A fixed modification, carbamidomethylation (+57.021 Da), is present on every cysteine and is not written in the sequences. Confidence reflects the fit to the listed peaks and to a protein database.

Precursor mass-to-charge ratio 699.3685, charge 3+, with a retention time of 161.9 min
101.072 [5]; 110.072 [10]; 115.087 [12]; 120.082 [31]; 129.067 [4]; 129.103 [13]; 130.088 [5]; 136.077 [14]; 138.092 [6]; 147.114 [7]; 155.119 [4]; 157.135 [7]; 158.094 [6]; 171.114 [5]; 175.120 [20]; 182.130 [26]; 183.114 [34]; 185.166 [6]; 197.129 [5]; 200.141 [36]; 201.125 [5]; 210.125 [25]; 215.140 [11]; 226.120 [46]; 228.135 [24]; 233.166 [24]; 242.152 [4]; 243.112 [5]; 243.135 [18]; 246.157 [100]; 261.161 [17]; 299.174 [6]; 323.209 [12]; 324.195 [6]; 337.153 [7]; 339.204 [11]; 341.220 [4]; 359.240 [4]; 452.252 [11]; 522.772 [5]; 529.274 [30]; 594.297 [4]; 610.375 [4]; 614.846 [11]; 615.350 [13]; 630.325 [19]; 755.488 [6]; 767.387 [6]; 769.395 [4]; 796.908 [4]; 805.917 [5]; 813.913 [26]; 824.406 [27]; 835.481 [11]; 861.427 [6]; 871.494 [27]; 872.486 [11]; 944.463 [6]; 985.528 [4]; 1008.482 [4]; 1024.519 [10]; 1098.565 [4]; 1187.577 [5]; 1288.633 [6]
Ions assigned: {"y1 +R": 175.12, "y2 +A": 246.16, "y5 +PAD": 529.27, "y6 +T": 630.33, "y7 +H": 767.39, "y8 +G": 824.41, "y10 +SI": 1024.52, "y11 +Y": 1187.58, "y11^2": 594.30, "y12 +T": 1288.63, "y15^2 +PQL": 813.91, "b2 +QV": 228.14, "b3 +L": 341.22, "y1-NH3": 158.09, "b2-H2O": 210.13, "b3-H2O": 323.21, "b3-NH3": 324.20, "b4-H2O": 452.25, "a1": 101.07, "a2": 200.14, "int(IG)": 171.11, "int(SI-H2O)": 183.11, "int(LT-H2O)": 197.13, "int(SI)": 201.13, "int(LT)": 215.14, "int(PQ)": 226.12, "int(QL)": 242.15, "int(LE)": 243.14, "int(PQL)": 339.20, "imm H": 110.07, "imm Y": 136.08}
Interpretation: QVLEPQLTYSIGHTPADAR (near certain)
Calculated mass: 2095.0698 Da; From protein: NAD(P)H dehydrogenase [quinone] 1 (NQO1, P15559); Protein positions: 183-201

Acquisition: Sample: Homo sapiens. Recorded for this sample: material: cell line. Fragmentation | HCD.